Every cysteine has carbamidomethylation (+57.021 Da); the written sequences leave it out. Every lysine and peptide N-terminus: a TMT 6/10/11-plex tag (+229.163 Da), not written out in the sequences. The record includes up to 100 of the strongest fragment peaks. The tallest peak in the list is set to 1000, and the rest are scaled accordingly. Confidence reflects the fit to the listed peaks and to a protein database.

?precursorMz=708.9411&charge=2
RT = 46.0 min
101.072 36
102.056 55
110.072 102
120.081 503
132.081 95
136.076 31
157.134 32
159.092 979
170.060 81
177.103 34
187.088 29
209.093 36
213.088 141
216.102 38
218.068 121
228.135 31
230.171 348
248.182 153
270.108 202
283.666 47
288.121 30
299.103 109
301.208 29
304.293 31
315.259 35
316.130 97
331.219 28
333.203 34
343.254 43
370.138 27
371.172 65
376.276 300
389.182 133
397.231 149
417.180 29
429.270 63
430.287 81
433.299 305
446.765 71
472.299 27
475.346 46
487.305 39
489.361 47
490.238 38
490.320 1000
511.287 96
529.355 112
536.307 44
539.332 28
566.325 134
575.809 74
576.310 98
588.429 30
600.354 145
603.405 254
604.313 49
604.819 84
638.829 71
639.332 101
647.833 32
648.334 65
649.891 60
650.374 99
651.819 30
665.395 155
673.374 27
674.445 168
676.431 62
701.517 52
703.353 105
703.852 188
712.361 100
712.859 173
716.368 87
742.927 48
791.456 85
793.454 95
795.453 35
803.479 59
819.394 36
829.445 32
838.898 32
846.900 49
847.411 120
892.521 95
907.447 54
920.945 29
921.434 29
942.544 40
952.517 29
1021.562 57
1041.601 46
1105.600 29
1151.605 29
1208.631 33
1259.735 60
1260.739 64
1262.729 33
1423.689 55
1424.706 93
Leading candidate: LEEDLLVK
Match confidence: 90%
PTMs: only the fixed ones | Precursor error: +2.5 ppm | Intensity explained: 11% | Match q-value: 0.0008 | Measured neutral mass: 1415.868 Da
Peak annotations: imm. E = 102.056 | cleaved tag = 230.171 | a1 = 315.259 | b1 = 343.254 | y1 = 376.276 | b2 = 472.299 | y2 = 475.346 | y3 = 588.429 | y4 = 701.517 | b4 = 716.368 | b5 = 829.445 | b6 = 942.544 | b7 = 1041.601
Further peaks fit a co-eluting peptide: AQHVQVEEGSEPDGFWEALGGK, 4+, precursor 707.86. Ions: b2 = 429.270 | y2 = 433.299 | y3 = 490.320 | b3 = 566.325 | y4 = 603.405 | b4 = 665.395 | y5 = 674.445 | b5 = 793.454 | y6 = 803.479 | b6 = 892.521 | b7 = 1021.562

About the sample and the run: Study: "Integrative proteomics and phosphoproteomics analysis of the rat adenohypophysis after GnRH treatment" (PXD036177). The sample originates from Rattus norvegicus. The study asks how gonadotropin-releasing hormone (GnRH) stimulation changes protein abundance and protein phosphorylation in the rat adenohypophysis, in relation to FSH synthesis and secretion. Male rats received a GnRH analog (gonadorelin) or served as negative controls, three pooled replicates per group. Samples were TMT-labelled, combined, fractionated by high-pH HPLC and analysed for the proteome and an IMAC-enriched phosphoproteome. The sample: material: adenohypophysis; multiplexed conditions: negative control and GnRH (gonadorelin) treated. The proteins underwent trypsin digestion. Fragmentation: HCD; instrument: Q Exactive HF.